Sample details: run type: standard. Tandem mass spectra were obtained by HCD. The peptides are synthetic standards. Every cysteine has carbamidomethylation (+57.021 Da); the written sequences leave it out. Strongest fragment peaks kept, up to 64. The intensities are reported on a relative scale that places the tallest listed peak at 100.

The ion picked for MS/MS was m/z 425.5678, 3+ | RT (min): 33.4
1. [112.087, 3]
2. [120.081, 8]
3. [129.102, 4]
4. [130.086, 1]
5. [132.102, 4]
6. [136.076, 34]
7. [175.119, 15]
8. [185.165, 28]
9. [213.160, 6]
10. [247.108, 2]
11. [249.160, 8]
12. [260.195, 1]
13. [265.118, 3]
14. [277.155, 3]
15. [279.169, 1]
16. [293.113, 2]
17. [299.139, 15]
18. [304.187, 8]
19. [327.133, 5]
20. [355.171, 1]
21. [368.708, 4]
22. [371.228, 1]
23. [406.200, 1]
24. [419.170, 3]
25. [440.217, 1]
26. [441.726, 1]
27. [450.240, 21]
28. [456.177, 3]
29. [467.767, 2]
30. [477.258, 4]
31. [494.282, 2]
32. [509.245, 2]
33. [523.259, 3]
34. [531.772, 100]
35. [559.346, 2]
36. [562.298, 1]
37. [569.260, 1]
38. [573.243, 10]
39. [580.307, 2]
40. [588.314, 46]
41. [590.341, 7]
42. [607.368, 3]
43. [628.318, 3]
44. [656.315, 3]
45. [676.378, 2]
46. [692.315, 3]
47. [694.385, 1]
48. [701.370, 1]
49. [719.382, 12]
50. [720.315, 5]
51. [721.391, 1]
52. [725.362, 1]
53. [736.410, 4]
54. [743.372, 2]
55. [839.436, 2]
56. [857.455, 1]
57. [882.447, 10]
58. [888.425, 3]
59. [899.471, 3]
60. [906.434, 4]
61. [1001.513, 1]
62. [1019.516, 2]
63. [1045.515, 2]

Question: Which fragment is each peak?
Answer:
mz,ion
175.12,y_1 +R
494.28,y_3 +YR
607.37,y_4 +L
304.19,y_4^2
736.41,y_5 +E
368.71,y_5^2
899.47,y_6 +Y
450.24,y_6^2
531.77,y_7^2 +Y
588.31,y_8^2 +L
213.16,b_2 +VL
477.26,y_3-NH3
590.34,y_4-NH3
719.38,y_5-NH3
882.45,y_6-NH3
441.73,y_6-NH3^2
1045.52,y_7-NH3
523.26,y_7-NH3^2
185.17,a_2
249.16,LY-CO internal
265.12,YE-CO internal
277.16,LY internal
293.11,YE internal
299.14,YY-CO internal
327.13,YY internal
406.20,YEL internal
440.22,LYY internal
456.18,YYE internal
562.30,ELYR internal
569.26,LYYE internal
112.09,immonium R-NH3
136.08,immonium Y

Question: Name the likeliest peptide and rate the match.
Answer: VLYYELYRR
Conf.: 0.99

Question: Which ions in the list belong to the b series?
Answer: b2.

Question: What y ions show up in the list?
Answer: y1, y3, y4, y5, y6, y7 and y8.

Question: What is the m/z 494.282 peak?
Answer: m/z 494.282, ion y_3, the last 3 residues (YRR), charge 1+.